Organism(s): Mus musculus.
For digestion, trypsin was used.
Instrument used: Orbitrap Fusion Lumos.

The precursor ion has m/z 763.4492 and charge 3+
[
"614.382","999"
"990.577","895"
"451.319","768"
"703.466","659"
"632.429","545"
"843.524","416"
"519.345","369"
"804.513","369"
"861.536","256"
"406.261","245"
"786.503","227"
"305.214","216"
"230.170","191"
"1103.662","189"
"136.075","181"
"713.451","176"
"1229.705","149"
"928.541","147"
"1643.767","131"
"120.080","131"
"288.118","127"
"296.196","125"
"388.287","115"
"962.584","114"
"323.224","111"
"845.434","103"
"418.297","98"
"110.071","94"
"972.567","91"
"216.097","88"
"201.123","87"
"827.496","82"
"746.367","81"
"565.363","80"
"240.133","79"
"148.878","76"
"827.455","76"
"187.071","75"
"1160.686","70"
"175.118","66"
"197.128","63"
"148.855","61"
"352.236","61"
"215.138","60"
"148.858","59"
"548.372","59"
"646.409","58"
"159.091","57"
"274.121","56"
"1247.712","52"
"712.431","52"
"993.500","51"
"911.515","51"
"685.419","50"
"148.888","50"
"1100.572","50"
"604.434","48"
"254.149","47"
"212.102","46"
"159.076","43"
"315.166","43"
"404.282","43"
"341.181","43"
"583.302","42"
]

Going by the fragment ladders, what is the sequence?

Precursor m/z = 763.4492, charge = 3+, neutral mass = 2287.326 Da.

The y series is read from the C-terminus and starts from water plus a proton (19.018):
y1 451.319: +432.301 = K(+304.21)
y2 614.382: +163.063 = Y
y3 713.451: +99.069 = V
y4 827.496: +114.045 = N
y5 928.541: +101.045 = T
Between the last y ion and the whole peptide (MH+): 1359.79 = a stretch of undetermined residues

b series, N-terminal end first, starting from the mass of a proton (1.007):
b1 406.261: +405.254 = T with the terminal +304.21
b2 519.345: +113.084 = L/I
b3 632.429: +113.084 = L/I
b4 703.466: +71.037 = A
b5 804.513: +101.047 = T
b6 861.536: +57.023 = G
b7 990.577: +129.041 = E
b8 1103.662: +113.085 = L/I
b9 1160.686: +57.024 = G
b10 1247.712: +87.026 = S

From b 1247.712, y 928.541 and the neutral mass: 113.09 = L/I

[+304.2071]-TILATGELGSLTNVYK[+304.2071] is the matched peptide, and its calculated mass is 2287.328 Da. The masses do not tell L from I, so that choice is not read from the ladders.

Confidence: high
Peak labels: {"immonium Y": 136.08, "internal-TG": 159.08, "internal-GE": 187.07, "internal-LT-H2O": 197.13, "internal-SL": 201.12, "internal-LT": 215.14, "internal-TN": 216.10, "internal-TGE": 288.12, "whole tag": 305.21, "internal-TNV": 315.17, "b1": 406.26, "y1": 451.32, "b2": 519.35, "a3": 604.43, "y2": 614.38, "b3": 632.43, "b4": 703.47, "y3": 713.45, "b5-H2O": 786.50, "b5": 804.51, "y4": 827.50, "b6-H2O": 843.52, "b6": 861.54, "y5-NH3": 911.52, "y5": 928.54, "a7": 962.58, "b7-H2O": 972.57, "b7": 990.58, "b8": 1103.66, "b9": 1160.69, "b10-H2O": 1229.71, "b10": 1247.71}